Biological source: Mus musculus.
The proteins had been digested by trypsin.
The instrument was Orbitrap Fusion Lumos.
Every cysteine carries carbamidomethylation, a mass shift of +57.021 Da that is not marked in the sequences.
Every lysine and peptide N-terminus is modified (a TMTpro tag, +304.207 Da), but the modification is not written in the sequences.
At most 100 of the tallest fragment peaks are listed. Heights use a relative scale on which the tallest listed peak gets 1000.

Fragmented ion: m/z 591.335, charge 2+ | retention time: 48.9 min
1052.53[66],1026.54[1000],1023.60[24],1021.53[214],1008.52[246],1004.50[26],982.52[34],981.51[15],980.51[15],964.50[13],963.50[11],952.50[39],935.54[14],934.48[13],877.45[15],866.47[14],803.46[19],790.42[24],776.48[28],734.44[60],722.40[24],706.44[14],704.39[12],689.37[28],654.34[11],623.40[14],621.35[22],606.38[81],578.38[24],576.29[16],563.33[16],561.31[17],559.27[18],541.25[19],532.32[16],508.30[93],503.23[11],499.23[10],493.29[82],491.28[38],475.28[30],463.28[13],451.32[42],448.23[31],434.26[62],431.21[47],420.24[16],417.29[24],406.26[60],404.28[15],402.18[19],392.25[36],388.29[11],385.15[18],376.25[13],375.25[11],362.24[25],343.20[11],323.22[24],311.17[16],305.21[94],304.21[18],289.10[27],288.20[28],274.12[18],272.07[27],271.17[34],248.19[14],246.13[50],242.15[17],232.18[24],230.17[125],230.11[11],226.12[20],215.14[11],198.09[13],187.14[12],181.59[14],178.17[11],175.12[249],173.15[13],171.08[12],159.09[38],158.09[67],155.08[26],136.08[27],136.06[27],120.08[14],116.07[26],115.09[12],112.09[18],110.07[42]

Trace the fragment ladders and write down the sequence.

Given a precursor m/z of 591.335 and a charge of 2+, the neutral mass equals 1180.655 Da.

y ladder from the C-terminus, baseline water + proton = 19.018:
y1 175.12: +156.10 = R
y2 288.20: +113.08 = L/I
y3 448.23: +160.03 = C(+57.02)
y4 576.29: +128.06 = Q
y5 689.37: +113.08 = L/I
y6 790.42: +101.05 = T
The last y ion falls 391.24 short of MH+, which corresponds to S with the terminal +304.21

b series, read from the N-terminus, starting from a proton (1.007):
b1 392.25: +391.24 = S with the terminal +304.21
b2 493.29: +101.04 = T
b3 606.38: +113.09 = L/I
b4 734.44: +128.06 = Q
Final b -> MH+ less water: 429.21 = an unread stretch

Sequence matched: STLQCIR (theoretical mass 1180.656 Da). Telling L from I takes more than these masses.

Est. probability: 0.99
Peak assignments: 112.09 = imm R-NH3 | 158.09 = y1-NH3 | 175.12 = y1 | 271.17 = y2-NH3 | 288.20 = y2 | 305.21 = intact tag | 343.20 = internal TLQ | 392.25 = b1 | 402.18 = internal LQC | 431.21 = y3-NH3 | 448.23 = y3 | 475.28 = b2-H2O | 493.29 = b2 | 503.23 = internal TLQC | 559.27 = y4-NH3 | 576.29 = y4 | 578.38 = a3 | 606.38 = b3 | 689.37 = y5 | 706.44 = a4 | 734.44 = b4 | 790.42 = y6